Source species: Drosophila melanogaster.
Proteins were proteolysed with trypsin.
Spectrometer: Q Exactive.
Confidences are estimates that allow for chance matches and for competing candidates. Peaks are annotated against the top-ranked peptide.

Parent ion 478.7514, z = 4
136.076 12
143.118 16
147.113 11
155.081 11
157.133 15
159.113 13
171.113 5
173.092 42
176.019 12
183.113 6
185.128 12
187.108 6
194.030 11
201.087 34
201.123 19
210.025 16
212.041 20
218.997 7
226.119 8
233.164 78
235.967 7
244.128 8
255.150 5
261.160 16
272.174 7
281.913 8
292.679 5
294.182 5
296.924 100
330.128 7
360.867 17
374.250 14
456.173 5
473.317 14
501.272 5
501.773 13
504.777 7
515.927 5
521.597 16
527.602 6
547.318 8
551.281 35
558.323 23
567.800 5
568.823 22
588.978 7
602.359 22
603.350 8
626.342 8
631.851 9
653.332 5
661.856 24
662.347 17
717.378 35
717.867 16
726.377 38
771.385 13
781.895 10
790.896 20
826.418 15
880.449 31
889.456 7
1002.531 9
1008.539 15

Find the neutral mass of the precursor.
1910.976 Da, from (m/z − 1.00728) × 4.

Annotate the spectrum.
147.113 -> y1+ | 374.250 -> y3+ | 473.317 -> y4+ | 602.359 -> y5+ | 880.449 -> y7+ | 1008.539 -> y8+ | 504.777 -> y8++ | 568.823 -> y9++ | 626.342 -> y10++ | 661.856 -> y11++ | 726.377 -> y12++ | 790.896 -> y13++ | 527.602 -> y13+++ | 826.418 -> y14++ | 551.281 -> y14+++ | 588.978 -> y15+++ | 261.160 -> b2+ | 292.679 -> y5-H2O++ | 717.867 -> y12-NH3++ | 781.895 -> y13-H2O++ | 233.164 -> a2+ | 143.118 -> int VA-CO | 157.133 -> int LA-CO | 171.113 -> int VA | 173.092 -> int AE-CO | 185.128 -> int LA | 201.087 -> int AE | 244.128 -> int DK | 330.128 -> int AEE | 136.076 -> imm. Y

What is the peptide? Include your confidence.
1. FLAEEADKKYDEVARK (0.99)

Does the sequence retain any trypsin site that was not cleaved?
3 (after K8, K9 and R15).

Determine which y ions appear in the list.
y1, y3, y4, y5, y7, y8, y9, y10, y11, y12, y13, y14 and y15.

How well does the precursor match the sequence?
Using the theoretical m/z of 478.7507, one obtains an error of +1.4 ppm.